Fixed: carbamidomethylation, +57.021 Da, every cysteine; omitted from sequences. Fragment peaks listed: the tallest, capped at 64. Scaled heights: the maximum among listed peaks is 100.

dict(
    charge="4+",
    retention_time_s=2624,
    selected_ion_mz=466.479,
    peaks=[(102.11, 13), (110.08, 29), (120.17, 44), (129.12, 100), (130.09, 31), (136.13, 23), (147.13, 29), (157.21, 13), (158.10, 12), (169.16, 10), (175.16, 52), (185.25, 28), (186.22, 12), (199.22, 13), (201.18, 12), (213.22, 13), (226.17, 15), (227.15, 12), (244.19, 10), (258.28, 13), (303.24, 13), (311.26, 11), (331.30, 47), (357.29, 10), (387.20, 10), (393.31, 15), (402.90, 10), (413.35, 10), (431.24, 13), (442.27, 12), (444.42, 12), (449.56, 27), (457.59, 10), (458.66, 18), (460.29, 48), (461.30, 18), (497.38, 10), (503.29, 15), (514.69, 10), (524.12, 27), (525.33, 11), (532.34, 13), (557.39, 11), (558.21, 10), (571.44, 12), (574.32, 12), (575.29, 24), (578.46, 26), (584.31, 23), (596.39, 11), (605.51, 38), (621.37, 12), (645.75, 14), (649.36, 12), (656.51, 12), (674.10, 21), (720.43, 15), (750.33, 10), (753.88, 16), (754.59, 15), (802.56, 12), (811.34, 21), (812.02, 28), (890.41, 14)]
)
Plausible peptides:
- IKDCHYRPAFDEGVR	0.99
Mods: only the fixed ones
Matched intensity: 37%
Measured neutral mass: 1861.887 Da
Residues whose order the peaks leave open: I1-K2, P8-A9, G13-V14
Ion assignments: 110.08 [imm. H], 120.17 [imm. F], 136.13 [imm. Y], 175.16 [y_1], 331.30 [y_3], 357.29 [b_3], 442.27 [y_4-H2O], 460.29 [y_4], 461.30 [y_4+i], 524.12 [y_9²⁺], 571.44 [b_9²⁺], 575.29 [y_5], 605.51 [y_10²⁺], 674.10 [y_11²⁺], 753.88 [y_12²⁺], 811.34 [y_13²⁺], 890.41 [y_8]

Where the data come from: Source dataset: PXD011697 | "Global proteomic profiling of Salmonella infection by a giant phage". Organism: Salmonella phage SPN3US. The study asks whether mass spectrometry can characterise the proteome of the giant Salmonella phage SPN3US during liquid infection of Salmonella Typhimurium. Cultures were infected with phage or mock-infected with buffer and sampled at several time points after infection. Whole-cell proteins were separated by SDS-PAGE and each lane was cut into slices for LC-MS/MS. Conditions of this sample: material: cells; medium: M9CA medium with glucose. Proteolysis was carried out with trypsin. The peptides were measured on Orbitrap Fusion Lumos. MS2 resolution: low (0.5 m/z tolerance).